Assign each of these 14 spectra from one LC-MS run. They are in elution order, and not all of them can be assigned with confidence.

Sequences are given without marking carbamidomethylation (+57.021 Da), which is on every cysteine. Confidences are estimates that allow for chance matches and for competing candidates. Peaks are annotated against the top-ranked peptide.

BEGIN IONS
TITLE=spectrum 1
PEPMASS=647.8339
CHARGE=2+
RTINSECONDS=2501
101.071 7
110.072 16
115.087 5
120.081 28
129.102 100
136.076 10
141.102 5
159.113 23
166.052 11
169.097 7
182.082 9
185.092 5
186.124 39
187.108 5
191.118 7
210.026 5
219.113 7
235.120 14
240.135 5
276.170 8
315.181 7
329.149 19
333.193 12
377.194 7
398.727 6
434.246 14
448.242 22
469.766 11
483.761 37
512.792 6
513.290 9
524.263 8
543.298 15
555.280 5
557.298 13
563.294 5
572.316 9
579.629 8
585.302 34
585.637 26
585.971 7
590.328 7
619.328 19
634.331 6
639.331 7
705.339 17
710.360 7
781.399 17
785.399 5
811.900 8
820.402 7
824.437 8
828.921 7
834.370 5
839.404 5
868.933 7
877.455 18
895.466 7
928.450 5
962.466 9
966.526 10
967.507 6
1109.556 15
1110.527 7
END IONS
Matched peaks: y1 = 182.082, y2 = 329.149, y6 = 705.339, y7 = 834.370, y8 = 962.466, y9 = 1109.556, y9^2 = 555.280, y10^2 = 619.328, b2 = 186.124, b3 = 333.193, b5 = 590.328, b7 = 824.437, b8 = 895.466, b8^2 = 448.242, b9 = 966.526, b9^2 = 483.761, b10^2 = 557.298, b2-NH3 = 169.097, b3-H2O = 315.181, b5-H2O = 572.316, b8-H2O = 877.455, precursor-NH3^2 = 639.331, internal AF-CO = 191.118, internal AF = 219.113, internal PH = 235.120, internal KF = 276.170, internal PHAA = 377.194, internal PHAAF = 524.263, immonium H = 110.072, immonium F = 120.081, immonium Y = 136.076
Possible peptides:
1. GKFKEPHAAFY - 99%
Monoisotopic mass: 1293.6506 Da
Bonds covered: 9 of 10
Protein's organism: Homo sapiens

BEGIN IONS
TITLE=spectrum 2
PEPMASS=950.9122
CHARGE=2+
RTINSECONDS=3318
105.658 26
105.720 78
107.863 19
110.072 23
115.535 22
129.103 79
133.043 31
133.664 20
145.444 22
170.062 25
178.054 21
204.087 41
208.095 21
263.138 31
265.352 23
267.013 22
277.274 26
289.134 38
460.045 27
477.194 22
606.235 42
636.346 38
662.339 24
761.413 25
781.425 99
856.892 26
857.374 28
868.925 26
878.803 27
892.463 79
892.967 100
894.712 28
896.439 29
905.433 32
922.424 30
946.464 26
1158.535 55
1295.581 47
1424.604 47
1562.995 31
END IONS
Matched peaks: y7 = 781.425, y8 = 896.439, y10 = 1158.535, y11 = 1295.581, y12 = 1424.604, y14^2 = 856.892, b4 = 477.194, b5 = 606.235, immonium H = 110.072, immonium C(cam) = 133.043
Possible peptides:
1. GMCKEHMMDGVTTRTF - 90%
Monoisotopic mass: 1899.8100 Da
Bonds covered: 6 of 15
Protein's organism: Homo sapiens

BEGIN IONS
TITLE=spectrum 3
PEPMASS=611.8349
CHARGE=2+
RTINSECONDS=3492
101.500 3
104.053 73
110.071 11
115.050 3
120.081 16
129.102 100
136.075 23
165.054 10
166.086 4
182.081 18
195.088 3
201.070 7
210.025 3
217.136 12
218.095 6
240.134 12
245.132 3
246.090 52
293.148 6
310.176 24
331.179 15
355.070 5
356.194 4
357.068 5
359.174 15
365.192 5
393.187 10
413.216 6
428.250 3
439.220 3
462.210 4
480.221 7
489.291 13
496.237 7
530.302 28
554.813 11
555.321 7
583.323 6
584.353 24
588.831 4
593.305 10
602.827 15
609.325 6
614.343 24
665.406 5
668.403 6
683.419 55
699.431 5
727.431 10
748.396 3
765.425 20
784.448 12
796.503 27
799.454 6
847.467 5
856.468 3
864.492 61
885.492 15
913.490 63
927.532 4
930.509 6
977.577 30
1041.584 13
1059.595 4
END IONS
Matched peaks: y1 = 182.081, y2 = 310.176, y3 = 439.220, y4 = 496.237, y5 = 609.325, y6 = 765.425, y7 = 864.492, y8 = 977.577, y8^2 = 489.291, y9^2 = 554.813, y10^2 = 583.323, b2 = 115.050, b3 = 246.090, b4 = 359.174, b6 = 614.343, b7 = 727.431, b8 = 784.448, b9 = 913.490, b10 = 1041.584, y2-NH3 = 293.148, y6-NH3 = 748.396, y7-NH3 = 847.467, a3 = 218.095, a4 = 331.179, a7 = 699.431, a9 = 885.492, precursor-H2O^2 = 602.827, internal MI-CO = 217.136, internal MI = 245.132, internal IGEK = 428.250, immonium M = 104.053, immonium Y = 136.075
Possible peptides:
1. GGMIVRIGEKY - 99%
Monoisotopic mass: 1221.6540 Da
Bonds covered: 10 of 10
Protein's organism: Homo sapiens

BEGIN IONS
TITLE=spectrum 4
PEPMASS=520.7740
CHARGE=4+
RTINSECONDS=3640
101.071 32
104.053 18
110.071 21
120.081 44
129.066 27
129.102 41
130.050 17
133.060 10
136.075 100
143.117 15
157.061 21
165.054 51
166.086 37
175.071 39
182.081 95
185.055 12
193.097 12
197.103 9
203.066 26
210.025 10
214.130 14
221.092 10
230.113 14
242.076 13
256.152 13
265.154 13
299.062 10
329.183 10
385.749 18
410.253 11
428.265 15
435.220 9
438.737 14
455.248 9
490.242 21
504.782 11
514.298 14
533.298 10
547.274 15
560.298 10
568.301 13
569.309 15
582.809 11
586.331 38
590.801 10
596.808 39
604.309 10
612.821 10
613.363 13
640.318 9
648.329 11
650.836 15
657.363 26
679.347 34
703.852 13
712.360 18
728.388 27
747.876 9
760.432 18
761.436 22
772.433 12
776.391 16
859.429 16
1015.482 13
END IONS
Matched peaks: y1 = 182.081, y9^2 = 533.298, y11^2 = 648.329, y12^2 = 712.360, y13^2 = 747.876, y14^2 = 776.391, b2 = 214.130, b4 = 428.265, b5^2 = 265.154, b6 = 586.331, b7 = 657.363, b7^2 = 329.183, b10 = 1015.482, y12-NH3^2 = 703.852, b2-NH3 = 197.103, b4-H2O = 410.253, b5-H2O^2 = 256.152, b6-NH3 = 569.309, internal TGA = 230.113, immonium Q = 101.071, immonium Y = 136.075
Possible peptides:
1. GRITTGAQDDLRKVTQSAY - 90%
Monoisotopic mass: 2079.0709 Da
Bonds covered: 8 of 18
Protein's organism: Homo sapiens

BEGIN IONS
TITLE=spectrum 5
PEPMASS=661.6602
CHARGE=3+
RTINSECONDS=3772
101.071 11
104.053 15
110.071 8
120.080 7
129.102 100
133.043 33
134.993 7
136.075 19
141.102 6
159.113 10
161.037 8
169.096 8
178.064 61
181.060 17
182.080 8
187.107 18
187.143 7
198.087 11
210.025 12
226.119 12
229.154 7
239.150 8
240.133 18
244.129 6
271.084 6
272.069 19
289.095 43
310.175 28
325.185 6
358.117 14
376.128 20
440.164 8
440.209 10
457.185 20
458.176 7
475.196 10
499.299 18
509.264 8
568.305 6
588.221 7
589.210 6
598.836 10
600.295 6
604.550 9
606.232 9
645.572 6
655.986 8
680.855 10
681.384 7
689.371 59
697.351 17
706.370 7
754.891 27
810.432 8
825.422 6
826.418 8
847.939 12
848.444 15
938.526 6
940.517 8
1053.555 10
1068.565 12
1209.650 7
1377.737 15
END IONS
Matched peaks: y1 = 182.080, y2 = 310.175, y4 = 509.264, y6 = 697.351, y7 = 810.432, y8 = 938.526, y9 = 1053.555, y11 = 1209.650, y13 = 1377.737, y13^2 = 689.371, y14^2 = 754.891, y16^2 = 847.939, b2 = 289.095, b3 = 376.128, b4 = 475.196, b5 = 606.232, y10-NH3^2 = 568.305, y13-NH3^2 = 680.855, b2-H2O = 271.084, b2-NH3 = 272.069, b3-H2O = 358.117, b4-H2O = 457.185, b5-H2O = 588.221, b5-NH3 = 589.210, a1 = 133.043, precursor-NH3^3 = 655.986, internal PA-CO = 141.102, internal SV-CO = 159.113, internal PA = 169.096, internal SV = 187.107, internal PAG = 226.119, internal DK = 244.129, internal PAGV = 325.185, immonium Q = 101.071, immonium M = 104.053, immonium Y = 136.075, y16^2 iso1 = 848.444
Possible peptides:
1. CQSVMPAGVDKISTAQKY - 99%
Monoisotopic mass: 1981.9601 Da
Bonds covered: 12 of 17
Protein's organism: Homo sapiens

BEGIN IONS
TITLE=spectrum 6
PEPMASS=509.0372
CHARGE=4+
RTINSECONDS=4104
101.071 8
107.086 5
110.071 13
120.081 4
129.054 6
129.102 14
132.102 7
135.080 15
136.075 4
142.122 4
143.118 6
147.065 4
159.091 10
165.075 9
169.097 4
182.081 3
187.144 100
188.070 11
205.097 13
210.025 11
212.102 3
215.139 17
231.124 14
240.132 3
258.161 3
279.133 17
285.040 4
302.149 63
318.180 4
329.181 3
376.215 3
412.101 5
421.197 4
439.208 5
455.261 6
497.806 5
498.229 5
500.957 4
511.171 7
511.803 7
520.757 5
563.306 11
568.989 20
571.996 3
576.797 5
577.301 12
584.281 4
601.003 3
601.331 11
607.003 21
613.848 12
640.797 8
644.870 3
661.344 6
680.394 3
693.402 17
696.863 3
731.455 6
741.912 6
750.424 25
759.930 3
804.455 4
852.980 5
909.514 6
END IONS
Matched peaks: y1 = 205.097, y2 = 302.149, y3 = 439.208, y5 = 680.394, y6^2 = 376.215, y14^2 = 804.455, y15^2 = 852.980, y15^3 = 568.989, y16^3 = 607.003, b2 = 215.139, b3 = 329.181, y3-H2O = 421.197, y13-H2O^2 = 759.930, a2 = 187.144, internal PA = 169.097, internal NP = 212.102, immonium H = 110.071, immonium W = 159.091
Possible peptides:
1. TINPAKRITASEALKHPW - 50%
2. TINPSKRITAAEALKHPW - 40%
More than one peptide fits the precursor and some of the fragments.

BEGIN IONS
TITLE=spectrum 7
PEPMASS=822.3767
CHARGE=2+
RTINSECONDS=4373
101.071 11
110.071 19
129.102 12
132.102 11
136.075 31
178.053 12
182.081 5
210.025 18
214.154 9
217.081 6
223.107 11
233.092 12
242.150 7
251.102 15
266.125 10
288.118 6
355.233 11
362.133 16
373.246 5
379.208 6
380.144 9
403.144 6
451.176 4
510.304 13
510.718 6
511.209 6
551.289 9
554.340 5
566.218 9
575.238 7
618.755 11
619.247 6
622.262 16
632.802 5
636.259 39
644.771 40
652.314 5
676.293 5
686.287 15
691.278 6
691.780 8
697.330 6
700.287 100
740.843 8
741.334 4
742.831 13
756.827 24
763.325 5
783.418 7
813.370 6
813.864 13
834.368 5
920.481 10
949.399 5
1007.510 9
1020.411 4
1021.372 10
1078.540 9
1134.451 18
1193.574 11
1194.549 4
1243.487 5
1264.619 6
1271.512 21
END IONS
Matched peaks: y1 = 132.102, y3 = 373.246, y4 = 510.304, y6 = 783.418, y7 = 920.481, y8 = 1007.510, y9 = 1078.540, y10 = 1193.574, y11 = 1264.619, y11^2 = 632.802, y12^2 = 697.330, y13^2 = 740.843, b2 = 251.102, b3 = 380.144, b4 = 451.176, b5 = 566.218, b9 = 1021.372, b10 = 1134.451, b11 = 1271.512, b11^2 = 636.259, b12^2 = 700.287, b13^2 = 756.827, y3-H2O = 355.233, b2-H2O = 233.092, b3-H2O = 362.133, b12-H2O^2 = 691.278, b12-NH3^2 = 691.780, a2 = 223.107, precursor-H2O^2 = 813.370, precursor-NH3^2 = 813.864, internal QI-CO = 214.154, internal SE = 217.081, internal QI = 242.150, internal HQ = 266.125, internal SEA = 288.118, internal IHQ = 379.208, internal SEAD = 403.144, immonium Q = 101.071, immonium H = 110.071, immonium Y = 136.075
Possible peptides:
1. YSEADASHCIHQIL - 99%
Monoisotopic mass: 1642.7410 Da
Bonds covered: 13 of 13
Protein's organism: Homo sapiens

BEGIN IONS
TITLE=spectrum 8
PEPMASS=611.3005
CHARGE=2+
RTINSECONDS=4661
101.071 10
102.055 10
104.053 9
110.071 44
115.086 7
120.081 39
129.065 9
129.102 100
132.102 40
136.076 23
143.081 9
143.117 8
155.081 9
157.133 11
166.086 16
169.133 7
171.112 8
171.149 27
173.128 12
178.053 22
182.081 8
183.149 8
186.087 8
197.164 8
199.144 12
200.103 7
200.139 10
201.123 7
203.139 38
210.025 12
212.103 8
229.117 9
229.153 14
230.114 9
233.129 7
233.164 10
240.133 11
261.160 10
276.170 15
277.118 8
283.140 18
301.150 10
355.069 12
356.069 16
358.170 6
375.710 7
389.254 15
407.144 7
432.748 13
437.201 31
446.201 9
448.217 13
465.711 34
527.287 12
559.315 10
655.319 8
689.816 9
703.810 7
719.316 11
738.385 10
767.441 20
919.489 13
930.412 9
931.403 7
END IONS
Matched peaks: y1 = 132.102, y2 = 203.139, b2 = 129.065, b3 = 230.114, b5 = 358.170, b3-H2O = 212.103, a2 = 101.071
Possible peptides:
1. GATGAVSSTDATAI - 35%
2. AMGM(ox)LAGAATGAAL - 20%
3. AM(ox)GMLAGAATGAAL - 15%

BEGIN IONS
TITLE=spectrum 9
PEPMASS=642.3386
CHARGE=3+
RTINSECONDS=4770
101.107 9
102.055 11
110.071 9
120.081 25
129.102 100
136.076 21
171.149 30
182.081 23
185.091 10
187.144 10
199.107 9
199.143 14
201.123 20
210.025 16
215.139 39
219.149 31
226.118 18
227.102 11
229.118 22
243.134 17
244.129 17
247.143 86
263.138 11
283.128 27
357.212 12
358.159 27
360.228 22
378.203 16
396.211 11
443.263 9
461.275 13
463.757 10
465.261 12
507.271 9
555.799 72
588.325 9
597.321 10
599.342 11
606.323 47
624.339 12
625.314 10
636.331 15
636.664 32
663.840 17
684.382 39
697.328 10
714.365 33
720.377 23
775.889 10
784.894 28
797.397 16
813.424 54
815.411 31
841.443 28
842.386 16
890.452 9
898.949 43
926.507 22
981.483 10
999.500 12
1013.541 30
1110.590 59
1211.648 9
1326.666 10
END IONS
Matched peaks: y1 = 182.081, y5 = 684.382, y6 = 813.424, y7 = 926.507, y7^2 = 463.757, y8 = 1013.541, y8^2 = 507.271, y9 = 1110.590, y9^2 = 555.799, y10 = 1211.648, y10^2 = 606.323, y11 = 1326.666, y11^2 = 663.840, y12^2 = 720.377, y13^2 = 784.894, y14^2 = 841.443, y15^2 = 898.949, b2 = 244.129, b3 = 357.212, b5 = 599.342, b6 = 714.365, b7 = 815.411, b9 = 999.500, y10-H2O^2 = 597.321, y13-H2O^2 = 775.889, y15-NH3^2 = 890.452, b2-H2O = 226.118, b2-NH3 = 227.102, b7-H2O = 797.397, b9-H2O = 981.483, a1 = 101.107, precursor-H2O^3 = 636.331, precursor-NH3^3 = 636.664, internal PS = 185.091, internal TP = 199.107, internal SI = 201.123, internal LE-CO = 215.139, internal DL = 229.118, internal LE = 243.134, internal DLE = 358.159, immonium E = 102.055, immonium F = 120.081, immonium Y = 136.076
Possible peptides:
1. KDLELDTPSIEKRFAY - 99%
Monoisotopic mass: 1923.9942 Da
Bonds covered: 12 of 15
Protein's organism: Homo sapiens

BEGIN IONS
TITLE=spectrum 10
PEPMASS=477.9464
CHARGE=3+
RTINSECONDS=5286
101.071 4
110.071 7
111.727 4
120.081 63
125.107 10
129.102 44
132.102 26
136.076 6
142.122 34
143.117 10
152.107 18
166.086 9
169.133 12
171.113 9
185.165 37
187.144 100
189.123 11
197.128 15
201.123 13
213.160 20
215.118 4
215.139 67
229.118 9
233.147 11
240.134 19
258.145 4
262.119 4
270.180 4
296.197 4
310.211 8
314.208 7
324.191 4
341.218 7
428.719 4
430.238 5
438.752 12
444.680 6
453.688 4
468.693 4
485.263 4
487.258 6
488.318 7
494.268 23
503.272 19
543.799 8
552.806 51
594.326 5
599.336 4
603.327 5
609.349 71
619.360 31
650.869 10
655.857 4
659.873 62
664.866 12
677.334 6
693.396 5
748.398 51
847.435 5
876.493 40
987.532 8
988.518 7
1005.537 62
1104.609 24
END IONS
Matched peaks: y1 = 132.102, y2 = 233.147, y4 = 488.318, y5 = 619.360, y6 = 748.398, y7 = 876.493, y7^2 = 438.752, y8 = 1005.537, y8^2 = 503.272, y9 = 1104.609, y9^2 = 552.806, y10^2 = 609.349, y11^2 = 659.873, b2 = 215.139, b11^2 = 650.869, y3-H2O = 314.208, y7-NH3^2 = 430.238, y8-H2O = 987.532, y8-NH3 = 988.518, y8-H2O^2 = 494.268, y9-H2O^2 = 543.799, b2-H2O = 197.128, b3-H2O = 310.211, a2 = 187.144, internal LV-CO = 185.165, internal VT = 201.123, internal LV = 213.160, internal VE = 229.118, internal EK-H2O = 240.134, internal EK = 258.145
Possible peptides:
1. LTLVEKEMRVTL - 99%
Monoisotopic mass: 1430.8167 Da
Bonds covered: 10 of 11
Protein's organism: Homo sapiens

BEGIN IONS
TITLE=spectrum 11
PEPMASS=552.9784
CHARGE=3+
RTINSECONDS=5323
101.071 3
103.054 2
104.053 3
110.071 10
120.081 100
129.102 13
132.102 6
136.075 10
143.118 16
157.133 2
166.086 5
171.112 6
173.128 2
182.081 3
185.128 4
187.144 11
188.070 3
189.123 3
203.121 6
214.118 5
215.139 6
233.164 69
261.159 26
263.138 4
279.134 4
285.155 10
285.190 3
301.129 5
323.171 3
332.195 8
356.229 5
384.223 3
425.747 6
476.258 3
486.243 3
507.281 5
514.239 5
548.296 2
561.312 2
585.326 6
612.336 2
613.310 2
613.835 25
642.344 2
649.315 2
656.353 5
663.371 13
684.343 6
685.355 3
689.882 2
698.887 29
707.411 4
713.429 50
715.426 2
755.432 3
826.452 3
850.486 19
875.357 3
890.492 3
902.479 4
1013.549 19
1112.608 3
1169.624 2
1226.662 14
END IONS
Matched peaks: y1 = 132.102, y2 = 189.123, y7 = 713.429, y8 = 850.486, y8^2 = 425.747, y9 = 1013.549, y9^2 = 507.281, y10 = 1112.608, y11^2 = 585.326, y12 = 1226.662, y12^2 = 613.835, y13^2 = 663.371, y14^2 = 698.887, y15^2 = 755.432, b2 = 261.159, b3 = 332.195, y2-H2O = 171.112, y10-NH3^2 = 548.296, y14-H2O^2 = 689.882, a2 = 233.164, internal LA-CO = 157.133, internal LA = 185.128, internal VGG = 214.118, internal VY = 263.138, internal AVGG = 285.155, internal YH = 301.129, immonium H = 110.071, immonium F = 120.081, immonium Y = 136.075
Possible peptides:
1. FLAVGGVYHPRIASGL - 99%
Monoisotopic mass: 1655.9148 Da
Bonds covered: 11 of 15
Protein's organism: Homo sapiens

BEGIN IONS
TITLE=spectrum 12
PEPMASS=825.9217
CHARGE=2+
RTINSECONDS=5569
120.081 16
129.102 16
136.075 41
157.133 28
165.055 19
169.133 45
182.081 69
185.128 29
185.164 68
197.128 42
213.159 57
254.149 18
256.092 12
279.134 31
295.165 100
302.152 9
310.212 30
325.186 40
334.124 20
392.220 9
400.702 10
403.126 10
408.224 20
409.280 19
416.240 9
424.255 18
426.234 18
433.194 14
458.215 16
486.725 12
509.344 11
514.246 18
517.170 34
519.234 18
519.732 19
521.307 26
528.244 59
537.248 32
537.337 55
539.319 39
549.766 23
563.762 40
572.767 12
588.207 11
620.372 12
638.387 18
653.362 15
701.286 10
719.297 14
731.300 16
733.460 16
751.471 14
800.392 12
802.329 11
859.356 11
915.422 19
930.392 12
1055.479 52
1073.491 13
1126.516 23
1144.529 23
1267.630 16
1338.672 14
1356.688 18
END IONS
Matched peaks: y1 = 182.081, y2 = 295.165, b2 = 213.159, b3 = 310.212, b4 = 409.280, b6 = 537.337, b7 = 638.387, b8 = 751.471, b14 = 1356.688, b7-H2O = 620.372, b8-H2O = 733.460, b13-H2O = 1267.630, b14-H2O = 1338.672, a2 = 185.164, a6 = 509.344, internal PVG = 254.149, internal PVGA = 325.186, internal PVGAT = 426.234, internal PVGATI = 539.319, immonium Y = 136.075
Possible peptides:
1. VLPVGATINM(ox)DGTALY - 99%
Monoisotopic mass: 1649.8335 Da
Bonds covered: 8 of 15

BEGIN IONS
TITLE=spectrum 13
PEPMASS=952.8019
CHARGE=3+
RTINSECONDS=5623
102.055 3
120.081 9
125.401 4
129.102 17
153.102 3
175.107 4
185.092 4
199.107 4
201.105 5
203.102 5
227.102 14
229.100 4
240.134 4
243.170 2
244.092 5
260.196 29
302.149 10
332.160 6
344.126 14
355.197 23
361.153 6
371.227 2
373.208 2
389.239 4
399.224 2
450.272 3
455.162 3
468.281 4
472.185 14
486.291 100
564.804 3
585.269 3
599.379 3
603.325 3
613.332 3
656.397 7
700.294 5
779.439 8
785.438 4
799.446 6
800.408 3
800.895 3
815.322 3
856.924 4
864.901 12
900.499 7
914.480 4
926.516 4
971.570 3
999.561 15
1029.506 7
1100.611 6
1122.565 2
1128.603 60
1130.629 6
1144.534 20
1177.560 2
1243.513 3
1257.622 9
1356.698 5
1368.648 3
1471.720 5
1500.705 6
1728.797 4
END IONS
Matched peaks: y2 = 260.196, y3 = 389.239, y4 = 486.291, y5 = 599.379, y6 = 656.397, y7 = 785.438, y8 = 914.480, y9 = 1029.506, y10 = 1144.534, y11 = 1257.622, y13 = 1500.705, y15 = 1728.797, y15^2 = 864.901, b2 = 203.102, b5 = 603.325, b7 = 799.446, b8 = 900.499, b9 = 999.561, b10 = 1128.603, b10^2 = 564.804, b11^2 = 613.332, b12 = 1356.698, b13 = 1471.720, y2-NH3 = 243.170, y3-H2O = 371.227, y4-H2O = 468.281, y12-NH3 = 1368.648, b2-H2O = 185.092, b3-H2O = 332.160, a2 = 175.107, a9 = 971.570, a10 = 1100.611, internal EP-CO = 199.107, internal PM-CO = 201.105, internal EP = 227.102, internal PM = 229.100, internal DQ = 244.092, internal PMD = 344.126, internal PEK = 355.197, internal PMDQ = 472.185, internal PMDQL = 585.269, internal PMDQLD = 700.294, immonium E = 102.055, immonium F = 120.081
Possible peptides:
1. TTFPRPVTVEPMDQLDDEEGLPEKL - 99%
Monoisotopic mass: 2855.3899 Da
Bonds covered: 19 of 24
Protein's organism: Homo sapiens

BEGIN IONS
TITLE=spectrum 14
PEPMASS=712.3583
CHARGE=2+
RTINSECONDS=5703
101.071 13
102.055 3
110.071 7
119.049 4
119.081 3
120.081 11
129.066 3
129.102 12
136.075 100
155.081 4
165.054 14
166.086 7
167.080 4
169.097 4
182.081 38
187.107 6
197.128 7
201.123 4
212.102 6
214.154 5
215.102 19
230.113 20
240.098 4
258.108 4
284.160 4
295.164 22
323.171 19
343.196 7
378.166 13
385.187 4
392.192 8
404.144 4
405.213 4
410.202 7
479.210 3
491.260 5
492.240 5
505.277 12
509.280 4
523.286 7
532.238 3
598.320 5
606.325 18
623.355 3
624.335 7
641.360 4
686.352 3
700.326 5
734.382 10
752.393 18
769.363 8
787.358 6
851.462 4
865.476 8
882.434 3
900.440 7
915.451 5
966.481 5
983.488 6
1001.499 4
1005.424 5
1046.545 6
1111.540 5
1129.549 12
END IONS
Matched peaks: y1 = 182.081, y2 = 295.164, y10 = 1046.545, b2 = 215.102, b3 = 378.166, b5 = 532.238, b7 = 700.326, b8 = 787.358, b9 = 900.440, b10 = 1001.499, b11 = 1129.549, y3-H2O = 405.213, b9-H2O = 882.434, b10-H2O = 983.488, b11-H2O = 1111.540, a2 = 187.107, internal PG = 155.081, internal PA = 169.097, internal SL = 201.123, internal TQ-H2O = 212.102, internal TQ = 230.113, internal PGPA = 323.171, internal LTQ = 343.196, internal PGPAS = 410.202, internal PGPASL = 523.286, internal PASLTQ = 598.320, immonium Q = 101.071, immonium Y = 136.075
Possible peptides:
1. VDYPGPASLTQIY - 99%
Monoisotopic mass: 1422.7031 Da
Bonds covered: 9 of 12
Protein's organism: Homo sapiens

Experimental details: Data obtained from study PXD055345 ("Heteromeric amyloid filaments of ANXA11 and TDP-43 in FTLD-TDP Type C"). Source species: Homo sapiens. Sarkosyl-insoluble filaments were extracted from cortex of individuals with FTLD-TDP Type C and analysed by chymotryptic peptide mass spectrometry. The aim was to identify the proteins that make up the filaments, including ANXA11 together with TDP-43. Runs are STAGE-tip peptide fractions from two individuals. Experimental condition: material: prefrontal cortex, sarkosyl-insoluble filament extract; clinical group: FTLD-TDP type C; extract: sarkosyl-insoluble, chymotrypsin digest; fraction: 4. Peptides were produced with chymotrypsin as the protease. Mass spectrometer Q Exactive Plus, fragmentation HCD.